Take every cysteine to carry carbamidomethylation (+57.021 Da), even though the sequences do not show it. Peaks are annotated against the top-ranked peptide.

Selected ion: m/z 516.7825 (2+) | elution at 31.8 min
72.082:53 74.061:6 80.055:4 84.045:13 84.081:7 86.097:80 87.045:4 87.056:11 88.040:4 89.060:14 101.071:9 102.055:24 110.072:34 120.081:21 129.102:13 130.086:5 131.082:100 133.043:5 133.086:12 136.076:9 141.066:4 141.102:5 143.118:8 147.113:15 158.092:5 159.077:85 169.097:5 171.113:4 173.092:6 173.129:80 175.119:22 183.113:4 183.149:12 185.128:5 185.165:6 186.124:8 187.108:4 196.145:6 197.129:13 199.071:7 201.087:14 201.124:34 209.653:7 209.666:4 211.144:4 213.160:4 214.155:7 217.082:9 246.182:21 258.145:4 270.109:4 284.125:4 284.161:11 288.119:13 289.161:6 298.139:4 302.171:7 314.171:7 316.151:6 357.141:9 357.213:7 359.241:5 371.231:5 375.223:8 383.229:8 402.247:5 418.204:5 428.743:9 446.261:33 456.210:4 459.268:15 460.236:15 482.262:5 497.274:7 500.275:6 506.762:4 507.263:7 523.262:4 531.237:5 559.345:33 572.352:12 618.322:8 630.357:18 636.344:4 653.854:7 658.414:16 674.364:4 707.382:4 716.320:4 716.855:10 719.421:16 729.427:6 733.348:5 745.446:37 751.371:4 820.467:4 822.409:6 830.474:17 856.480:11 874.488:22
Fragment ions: 147.113 is y(1) +K, 246.182 is y(2) +V, 375.223 is y(3) +E, 446.261 is y(4) +A, 559.345 is y(5) +I, 658.414 is y(6) +V, 745.446 is y(7) +S, 874.488 is y(8) +E, 159.077 is b(2) +SA, 288.119 is b(3) +E, 129.102 is y(1)-H2O, 130.086 is y(1)-NH3, 357.213 is y(3)-H2O, 856.480 is y(8)-H2O, 428.743 is y(8)-H2O^2+, 141.066 is b(2)-H2O, 270.109 is b(3)-H2O, 357.141 is b(4)-H2O, 456.210 is b(5)-H2O, 131.082 is a(2), 169.097 is int(SV-H2O), 173.092 is int(AE-CO), 185.128 is int(IA), 185.165 is int(VI-CO), 187.108 is int(SV), 199.071 is int(ES-H2O), 201.087 is int(AE), 213.160 is int(VI), 217.082 is int(ES), 298.139 is int(ESV-H2O), 314.171 is int(IAE), 316.151 is int(ESV), 371.231 is int(SVIA), 72.082 is imm. V, 84.045 is imm. E-H2O, 84.081 is imm. K-NH3, 86.097 is imm. L/I, 102.055 is imm. E
Proposed peptide: SAESVIAEVK (99%)
Modifications: none | Calculated mass: 1031.5499 Da | Error: +0.5 ppm | Matched intensity: 54% | Backbone bonds with an ion: 8 of 9 | Stretches of unproven order: S1-A2

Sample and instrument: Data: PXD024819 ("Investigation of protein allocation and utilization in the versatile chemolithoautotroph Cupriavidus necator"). Sample: Cupriavidus necator H16. Sample conditions: strain: H16 (DSM 428); genome: GCA_000009285.2; material: whole cells; setting: chemostat steady state; medium: minimal medium, ammonium limitation (fructose carbon source); dilution rate: 0.25 per hour. Digestion protease: trypsin. Acquisition details: instrument Q Exactive HF, fragmentation HCD.